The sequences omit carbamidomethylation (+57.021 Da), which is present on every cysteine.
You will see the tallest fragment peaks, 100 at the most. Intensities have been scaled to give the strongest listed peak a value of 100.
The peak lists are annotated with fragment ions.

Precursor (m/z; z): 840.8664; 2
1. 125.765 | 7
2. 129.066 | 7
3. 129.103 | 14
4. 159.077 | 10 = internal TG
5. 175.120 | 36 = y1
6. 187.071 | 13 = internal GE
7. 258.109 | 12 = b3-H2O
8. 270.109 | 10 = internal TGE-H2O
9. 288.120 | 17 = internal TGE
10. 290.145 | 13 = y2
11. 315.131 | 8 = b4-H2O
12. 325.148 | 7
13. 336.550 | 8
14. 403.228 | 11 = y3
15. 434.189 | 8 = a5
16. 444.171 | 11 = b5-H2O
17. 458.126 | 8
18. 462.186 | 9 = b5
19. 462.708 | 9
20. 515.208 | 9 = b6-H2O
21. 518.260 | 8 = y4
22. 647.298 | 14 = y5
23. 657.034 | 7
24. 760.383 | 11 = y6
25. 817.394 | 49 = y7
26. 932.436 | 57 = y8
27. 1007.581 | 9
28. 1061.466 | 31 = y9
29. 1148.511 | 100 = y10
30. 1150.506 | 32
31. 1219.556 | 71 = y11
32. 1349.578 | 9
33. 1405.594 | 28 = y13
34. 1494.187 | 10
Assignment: SSTGEASEN[Deamidated]GLEDIDR (very strong)
PTMs: deamidation on N9
Formula: C65H105N19O33
Calculated mass: 1679.7122 Da
Error: +3.6 ppm
Protein match: Ribosome quality control complex subunit TCF25 (TCF25, Q9BQ70)
Observed mass: 1679.718 Da
Order not shown by the fragments: S1-T3, G4-E5

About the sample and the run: The material is from Homo sapiens. Sample conditions: material: cell line. Digestion protease: trypsin. MS/MS fragmentation: HCD.